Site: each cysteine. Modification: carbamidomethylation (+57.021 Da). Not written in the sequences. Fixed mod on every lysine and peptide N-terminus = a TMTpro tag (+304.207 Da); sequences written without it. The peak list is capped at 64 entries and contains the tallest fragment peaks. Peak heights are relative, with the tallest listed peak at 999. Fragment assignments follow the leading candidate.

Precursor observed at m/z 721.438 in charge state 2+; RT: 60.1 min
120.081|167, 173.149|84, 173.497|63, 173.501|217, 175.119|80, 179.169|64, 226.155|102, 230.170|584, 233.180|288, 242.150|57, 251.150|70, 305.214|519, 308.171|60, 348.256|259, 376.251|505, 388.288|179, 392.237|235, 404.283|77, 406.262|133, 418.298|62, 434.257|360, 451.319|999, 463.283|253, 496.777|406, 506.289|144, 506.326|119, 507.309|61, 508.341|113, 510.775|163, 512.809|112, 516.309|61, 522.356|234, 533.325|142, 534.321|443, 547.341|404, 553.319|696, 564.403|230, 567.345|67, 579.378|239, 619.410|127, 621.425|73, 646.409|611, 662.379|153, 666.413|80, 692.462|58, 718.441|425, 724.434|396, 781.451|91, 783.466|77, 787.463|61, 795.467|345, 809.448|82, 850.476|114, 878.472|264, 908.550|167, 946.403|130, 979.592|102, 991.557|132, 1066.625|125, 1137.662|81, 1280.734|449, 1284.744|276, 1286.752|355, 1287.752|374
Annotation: 305.21 = tag ion | 348.26 = a1 | 376.25 = b1 | 451.32 = y1 | 463.28 = b2 | 506.33 = a3 | 516.31 = b3-H2O | 534.32 = b3 | 564.40 = y2 | 718.44 = b5 | 724.43 = y3 | 795.47 = y4 | 850.48 = a6 | 878.47 = b6 | 908.55 = y5 | 979.59 = y6 | 991.56 = b7 | 1066.63 = y7
Candidate sequences:
#1 ASALACLK (0.99)
Cleavages seen: 7 of 7
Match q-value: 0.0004
Protein: Dihydrolipoyllysine-residue acetyltransferase component of pyruvate dehydrogenase complex, mitochondrial (Dlat, P08461)
Position in protein: 468-475
Taxon: Rattus norvegicus
Order not fixed by the main ion series: none

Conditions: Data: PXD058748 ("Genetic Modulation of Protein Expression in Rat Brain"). Sample from Rattus norvegicus. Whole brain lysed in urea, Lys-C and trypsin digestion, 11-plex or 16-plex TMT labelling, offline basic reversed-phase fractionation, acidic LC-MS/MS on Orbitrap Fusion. The sample: material: whole brain. Digest: trypsin. Tandem mass spectra were obtained on Orbitrap Fusion by means of HCD fragmentation.